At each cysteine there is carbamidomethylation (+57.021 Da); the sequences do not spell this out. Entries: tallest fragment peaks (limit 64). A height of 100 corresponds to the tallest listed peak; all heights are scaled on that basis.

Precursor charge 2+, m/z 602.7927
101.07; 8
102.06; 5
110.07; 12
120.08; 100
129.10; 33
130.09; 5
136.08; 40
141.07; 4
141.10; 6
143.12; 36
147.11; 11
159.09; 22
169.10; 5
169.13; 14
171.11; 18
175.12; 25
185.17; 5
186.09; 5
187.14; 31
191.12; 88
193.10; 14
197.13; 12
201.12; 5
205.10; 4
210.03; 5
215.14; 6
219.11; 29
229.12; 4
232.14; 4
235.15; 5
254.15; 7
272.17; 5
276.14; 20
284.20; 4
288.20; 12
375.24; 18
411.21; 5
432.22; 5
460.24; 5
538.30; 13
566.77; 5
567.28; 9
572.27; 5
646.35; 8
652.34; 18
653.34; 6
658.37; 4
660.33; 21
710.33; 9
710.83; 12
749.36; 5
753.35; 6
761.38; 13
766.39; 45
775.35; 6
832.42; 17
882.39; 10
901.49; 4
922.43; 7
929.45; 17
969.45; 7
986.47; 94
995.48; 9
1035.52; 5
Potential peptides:
  AFGYNNYSIR (prob. 99%)
Modified residues: none
Formula: C55H77N15O16
Calculated monoisotopic mass: 1203.5673 Da
Share of listed intensity explained: 55%
Bond coverage: 9 of 9
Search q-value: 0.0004
Protein match: DUF541 domain-containing protein (C7S16_2573, A0AAW9CZE8)
Peak assignments: imm. F at 120.08, imm. Y at 136.08, y1 at 175.12, a2 at 191.12, internal-SI at 201.12, internal-FG at 205.10, b2 at 219.11, b3 at 276.14, y2 at 288.20, y3 at 375.24, y4 at 538.30, y9(2+) at 567.28, y5 at 652.34, y6-17 at 749.36, y6 at 766.39, y7 at 929.45, y8-17 at 969.45, y8 at 986.47

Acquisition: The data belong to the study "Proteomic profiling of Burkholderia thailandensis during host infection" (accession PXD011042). Species in the dataset: Homo sapiens and Burkholderia thailandensis. Experimental condition: extract: total lysate (input); fraction: gel band 10. Peptides were produced with trypsin as the protease. Instrument of acquisition: Q Exactive.